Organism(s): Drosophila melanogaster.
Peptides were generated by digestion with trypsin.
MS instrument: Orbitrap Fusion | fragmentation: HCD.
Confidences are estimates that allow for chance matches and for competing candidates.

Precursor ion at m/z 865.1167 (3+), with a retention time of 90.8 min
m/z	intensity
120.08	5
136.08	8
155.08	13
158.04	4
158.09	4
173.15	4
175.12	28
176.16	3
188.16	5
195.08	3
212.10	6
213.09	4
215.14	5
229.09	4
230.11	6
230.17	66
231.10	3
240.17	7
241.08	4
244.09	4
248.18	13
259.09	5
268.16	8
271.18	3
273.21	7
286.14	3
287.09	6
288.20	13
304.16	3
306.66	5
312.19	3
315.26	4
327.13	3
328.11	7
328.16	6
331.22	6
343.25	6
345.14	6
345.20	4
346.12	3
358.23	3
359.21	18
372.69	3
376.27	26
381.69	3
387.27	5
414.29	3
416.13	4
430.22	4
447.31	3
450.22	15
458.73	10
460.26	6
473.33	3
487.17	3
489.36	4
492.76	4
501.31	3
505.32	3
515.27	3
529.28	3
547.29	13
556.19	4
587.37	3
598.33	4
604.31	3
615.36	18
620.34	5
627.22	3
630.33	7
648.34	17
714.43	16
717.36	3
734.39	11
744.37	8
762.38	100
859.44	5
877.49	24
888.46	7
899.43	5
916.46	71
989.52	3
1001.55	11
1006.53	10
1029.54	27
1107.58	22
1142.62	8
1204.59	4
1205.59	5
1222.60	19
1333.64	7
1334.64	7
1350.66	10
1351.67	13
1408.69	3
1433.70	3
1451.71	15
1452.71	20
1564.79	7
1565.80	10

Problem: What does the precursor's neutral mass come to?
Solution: Result 2592.328 Da; calc: (m/z − 1.00728) × 3.

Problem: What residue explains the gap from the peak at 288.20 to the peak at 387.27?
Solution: Here the gap is 99.07, a match for valine (V) with its residue mass of 99.07.

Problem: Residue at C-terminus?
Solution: R = arginine.

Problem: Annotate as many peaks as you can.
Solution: y1 +R (175.12), y2 +L (288.20), y3 +V (387.27), y4 +N (501.31), y5 +N (615.36), y6 +V (714.43), y7 +Y (877.49), y8 +E (1006.53), y9 +T (1107.58), y10 +D (1222.60), y11 +Q (1350.66), y12 +T (1451.71), y13 +I (1564.79), b1 +(tmt)-E (359.21), b2 +T (460.26), b3 +S (547.29), b4 +T (648.34), b5 +N (762.38), b6 +P (859.44), b7 +G (916.46), b8 +I (1029.54), b9 +I (1142.62), y1-NH3 (158.09), y2-NH3 (271.18), y5-NH3 (598.33), y10-H2O (1204.59), y11-NH3 (1333.64), y12-H2O (1433.70), y12-H2O 2+ (717.36), b3-H2O (529.28), b4-H2O (630.33), b5-H2O (744.37), b7-NH3 (899.43), a1 (331.22), a4 (620.34), a5 (734.39), a7 (888.46), a8 (1001.55), PG internal (155.08), NP internal (212.10), TE-H2O internal (213.09), IT internal (215.14), NN internal (229.09), TQ internal (230.11), TE internal (231.10), QD internal (244.09), PGI internal (268.16), TQD-H2O internal (327.13), DTE-H2O internal (328.11), VNN internal (328.16), TQD internal (345.14), DTE internal (346.12), imm Y (136.08), intact tag (230.17), y10-H2O M+1 (1205.59), y11-NH3 M+1 (1334.64), y11 M+1 (1351.67), y12 M+1 (1452.71), y13 M+1 (1565.80)

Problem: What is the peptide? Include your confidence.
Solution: (tmt)-ETSTNPGIITQDTEYVNNVLR [confident, 99%]